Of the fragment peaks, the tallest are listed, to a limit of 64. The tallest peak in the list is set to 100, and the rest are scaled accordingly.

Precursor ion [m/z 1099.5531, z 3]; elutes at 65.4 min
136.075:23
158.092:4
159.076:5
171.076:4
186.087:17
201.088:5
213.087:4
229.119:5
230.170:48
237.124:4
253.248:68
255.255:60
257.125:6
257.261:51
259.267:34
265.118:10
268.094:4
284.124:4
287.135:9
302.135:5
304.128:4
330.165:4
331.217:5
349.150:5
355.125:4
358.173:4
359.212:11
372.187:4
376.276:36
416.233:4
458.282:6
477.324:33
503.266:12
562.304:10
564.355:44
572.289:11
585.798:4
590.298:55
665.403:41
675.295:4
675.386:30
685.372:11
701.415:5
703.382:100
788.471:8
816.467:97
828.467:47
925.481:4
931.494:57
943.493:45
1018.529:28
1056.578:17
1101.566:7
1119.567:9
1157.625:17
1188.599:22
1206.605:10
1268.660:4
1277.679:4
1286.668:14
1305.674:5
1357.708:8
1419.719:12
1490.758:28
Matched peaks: 376.276: y1, 477.324: y2, 564.355: y3, 665.403: y4, 828.467: y5, 943.493: y6, 1056.578: y7, 1157.625: y8, 1286.668: y9, 1357.708: y10, 359.212: b1, 416.233: b2, 503.266: b3, 590.298: b4, 703.382: b5, 816.467: b6, 931.494: b7, 1018.529: b8, 1119.567: b9, 1206.605: b10, 1305.674: b11, 1419.719: b12, 1490.758: b13, 925.481: y6-H2O, 1268.660: y9-H2O, 572.289: b4-H2O, 685.372: b5-H2O, 1101.566: b9-H2O, 1188.599: b10-H2O, 331.217: a1, 562.304: a4, 675.386: a5, 788.471: a6, 1277.679: a11, 158.092: int. NA-CO, 159.076: int. TG, 186.087: int. NA, 201.088: int. AE, 229.119: int. IN[Deamidated], 237.124: int. YT-CO, 257.125: int. GQA, 265.118: int. YT, 284.124: int. AET-H2O, 287.135: int. TGQ, 302.135: int. AET, 330.165: int. TLD, 349.150: int. NAY, 358.173: int. TGQA, 372.187: int. SVNA, 136.075: immonium Y, 230.170: cleaved tag
Interpretation: [TMT6plex]-EGSSIIN[Deamidated]STSVNAYTGQAETLDYTSTK[TMT6plex], probability 99%
Mods: a TMT 6/10/11-plex tag on the N-terminus, deamidation on N7 and a TMT 6/10/11-plex tag on K27
Chemical formula: C135[13C]8H228N32[15N]2O54
Error: +0.8 ppm
Explained intensity: 80%
Backbone bonds with an ion: 23 of 26
Protein: NADPH-dependent aldehyde reductase 1 (KIW84_040221, A0A9D4X4R2)
Order not shown by the fragments: Y14-Q17

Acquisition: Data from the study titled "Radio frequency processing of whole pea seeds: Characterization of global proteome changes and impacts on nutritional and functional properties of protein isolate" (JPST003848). In terms of species, the sample is from Lathyrus oleraceus subsp. oleraceus. The sample: material: seed protein isolate. Digestion of the proteins employed trypsin. The experiment used Q Exactive as its mass spectrometer.